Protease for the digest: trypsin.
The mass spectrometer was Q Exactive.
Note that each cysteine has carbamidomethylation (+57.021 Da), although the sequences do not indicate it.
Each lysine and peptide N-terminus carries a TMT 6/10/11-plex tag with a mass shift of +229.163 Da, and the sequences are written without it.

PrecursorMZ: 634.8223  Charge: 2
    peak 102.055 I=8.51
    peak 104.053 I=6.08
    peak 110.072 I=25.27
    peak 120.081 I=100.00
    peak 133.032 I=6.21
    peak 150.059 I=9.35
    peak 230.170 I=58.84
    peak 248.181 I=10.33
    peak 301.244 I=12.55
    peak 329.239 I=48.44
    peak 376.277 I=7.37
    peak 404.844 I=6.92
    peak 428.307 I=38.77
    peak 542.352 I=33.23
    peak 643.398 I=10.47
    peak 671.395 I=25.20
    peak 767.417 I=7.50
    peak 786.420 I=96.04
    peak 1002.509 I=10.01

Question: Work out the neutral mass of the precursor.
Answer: 1267.630 Da; that is (m/z − 1.00728) times 2.

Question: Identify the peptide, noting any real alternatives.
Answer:
1. VVNEDFSVM (very strong, 99%)

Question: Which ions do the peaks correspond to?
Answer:
mz,ion
102.06,immonium E
104.05,immonium M
120.08,immonium F
150.06,y1
230.17,intact tag
301.24,a1
329.24,b1
428.31,b2
542.35,b3
643.40,a4
671.40,b4
786.42,b5
1002.51,b7-H2O

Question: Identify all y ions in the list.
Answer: y1.

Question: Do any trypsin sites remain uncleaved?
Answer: Missed sites: 0.